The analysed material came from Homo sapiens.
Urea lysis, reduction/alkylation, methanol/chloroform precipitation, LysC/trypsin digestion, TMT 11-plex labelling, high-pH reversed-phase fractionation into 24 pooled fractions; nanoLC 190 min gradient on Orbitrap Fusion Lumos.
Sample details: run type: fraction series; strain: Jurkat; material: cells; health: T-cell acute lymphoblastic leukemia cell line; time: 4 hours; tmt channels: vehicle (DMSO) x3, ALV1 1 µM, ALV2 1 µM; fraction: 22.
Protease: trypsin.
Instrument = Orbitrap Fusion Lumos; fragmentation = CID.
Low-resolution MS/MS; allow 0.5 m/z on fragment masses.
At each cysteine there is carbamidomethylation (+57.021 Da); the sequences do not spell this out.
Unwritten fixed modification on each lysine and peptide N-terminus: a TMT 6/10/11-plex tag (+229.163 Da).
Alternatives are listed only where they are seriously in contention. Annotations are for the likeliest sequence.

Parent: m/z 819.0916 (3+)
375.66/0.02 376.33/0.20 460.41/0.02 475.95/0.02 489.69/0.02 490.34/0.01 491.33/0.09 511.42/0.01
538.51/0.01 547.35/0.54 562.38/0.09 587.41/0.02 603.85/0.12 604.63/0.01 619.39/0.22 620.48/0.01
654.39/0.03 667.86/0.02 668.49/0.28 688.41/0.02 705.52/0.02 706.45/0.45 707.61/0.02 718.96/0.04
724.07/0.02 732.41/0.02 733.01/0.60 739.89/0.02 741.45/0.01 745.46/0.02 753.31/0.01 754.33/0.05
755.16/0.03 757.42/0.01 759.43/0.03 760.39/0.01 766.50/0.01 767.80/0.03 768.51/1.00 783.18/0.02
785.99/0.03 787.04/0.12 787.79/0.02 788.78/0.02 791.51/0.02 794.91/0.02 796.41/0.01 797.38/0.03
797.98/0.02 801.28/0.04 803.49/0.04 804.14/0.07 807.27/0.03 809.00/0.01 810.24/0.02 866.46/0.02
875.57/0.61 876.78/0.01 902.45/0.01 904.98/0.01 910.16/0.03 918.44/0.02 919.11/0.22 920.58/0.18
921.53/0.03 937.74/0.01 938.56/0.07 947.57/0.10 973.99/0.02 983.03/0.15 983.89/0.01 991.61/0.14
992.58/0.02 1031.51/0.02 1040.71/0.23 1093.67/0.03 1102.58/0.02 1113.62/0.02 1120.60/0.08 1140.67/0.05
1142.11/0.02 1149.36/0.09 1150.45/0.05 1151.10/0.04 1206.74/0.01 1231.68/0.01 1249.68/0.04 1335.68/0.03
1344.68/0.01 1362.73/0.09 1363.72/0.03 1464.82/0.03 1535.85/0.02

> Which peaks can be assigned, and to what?
y1: 376.33
y2: 491.33
y3: 562.38
y4: 619.39
y5: 706.45
y7: 920.58
y8: 991.61
y9: 1120.60
y10: 1249.68
y11: 1362.73
b6: 1093.67
b6^2: 547.35
b7^2: 603.85
b8: 1335.68
b8^2: 668.49
b9: 1464.82
b9^2: 733.01
b10: 1535.85
b10^2: 768.51
b12^2: 875.57
b13^2: 919.11
b14^2: 947.57
b15^2: 983.03
b16^2: 1040.71
y6-H2O: 803.49
b9-H2O^2: 724.07
b10-H2O^2: 759.43
b12-H2O^2: 866.46
b13-H2O^2: 910.16
b14-H2O^2: 938.56
b16-H2O^2: 1031.51
y4+i: 620.48
y5+i: 707.61
y7+i: 921.53
y8+i: 992.58
y11+i: 1363.72

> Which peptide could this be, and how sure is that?
1. KSGCSDLEEAVDSGADK, probability 0.99

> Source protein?
Golgi-specific brefeldin A-resistance guanine nucleotide exchange factor 1 (GBF1, Q92538), residues 659 to 675.

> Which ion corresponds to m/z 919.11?
For m/z 919.11, the assignment is b13^2: the first 13 residues (KSGCSDLEEAVDS), charge 2+.

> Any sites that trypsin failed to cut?
The chain stayed uncut after K1, which makes 1.